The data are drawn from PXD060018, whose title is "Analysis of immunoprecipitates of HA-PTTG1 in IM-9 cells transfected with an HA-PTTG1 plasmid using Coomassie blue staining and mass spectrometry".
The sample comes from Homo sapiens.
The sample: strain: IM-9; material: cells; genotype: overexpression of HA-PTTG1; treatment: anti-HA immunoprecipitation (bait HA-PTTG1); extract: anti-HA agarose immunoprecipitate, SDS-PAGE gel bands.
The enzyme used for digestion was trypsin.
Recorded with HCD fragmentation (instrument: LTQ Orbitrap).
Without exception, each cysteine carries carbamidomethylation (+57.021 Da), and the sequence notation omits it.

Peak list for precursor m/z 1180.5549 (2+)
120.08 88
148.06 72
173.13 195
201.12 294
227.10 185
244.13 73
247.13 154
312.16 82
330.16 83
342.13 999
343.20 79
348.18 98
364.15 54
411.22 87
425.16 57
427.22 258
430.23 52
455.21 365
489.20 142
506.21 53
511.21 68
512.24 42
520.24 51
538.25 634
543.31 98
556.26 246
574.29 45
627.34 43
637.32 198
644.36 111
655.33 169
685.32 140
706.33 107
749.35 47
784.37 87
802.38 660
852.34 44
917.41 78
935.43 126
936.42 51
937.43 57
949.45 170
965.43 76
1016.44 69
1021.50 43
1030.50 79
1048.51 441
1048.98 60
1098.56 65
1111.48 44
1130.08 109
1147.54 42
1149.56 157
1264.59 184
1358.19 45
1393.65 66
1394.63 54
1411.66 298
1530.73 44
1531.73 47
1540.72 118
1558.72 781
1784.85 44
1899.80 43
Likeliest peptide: DKVSLTCMITDFFPEDITVE
Confidence: 99%
Formula: C104H162N22O36S2
Calculated mass: 2359.0964 Da
Precursor mass error: -0.5 ppm
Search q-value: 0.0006
Neutral mass: 2359.095 Da
Cleavage: one end was not made by the enzyme
Peaks accounted for:
* 120.08 = immonium F
* 148.06 = y1
* 173.13 = SL-CO internal
* 201.12 = SL internal
* 227.10 = b2-NH3
* 244.13 = b2
* 247.13 = y2
* 330.16 = y3-H2O
* 342.13 = PED internal
* 343.20 = b3
* 348.18 = y3
* 364.15 = TDF internal
* 430.23 = b4
* 455.21 = PEDI internal
* 489.20 = FPED internal
* 511.21 = TDFF internal
* 543.31 = b5
* 556.26 = PEDIT internal
* 627.34 = b6-NH3
* 644.36 = b6
* 655.33 = PEDITV internal
* 706.33 = b12++
* 784.37 = y7-H2O
* 802.38 = y7
* 917.41 = b8-H2O
* 935.43 = b8
* 949.45 = y8
* 1030.50 = b9-H2O
* 1048.51 = b9
* 1048.98 = b18-NH3++
* 1149.56 = b10
* 1264.59 = b11
* 1393.65 = b12-H2O
* 1394.63 = b12-NH3
* 1411.66 = b12
* 1530.73 = a13
* 1531.73 = a13 iso1
* 1540.72 = b13-H2O
* 1558.72 = b13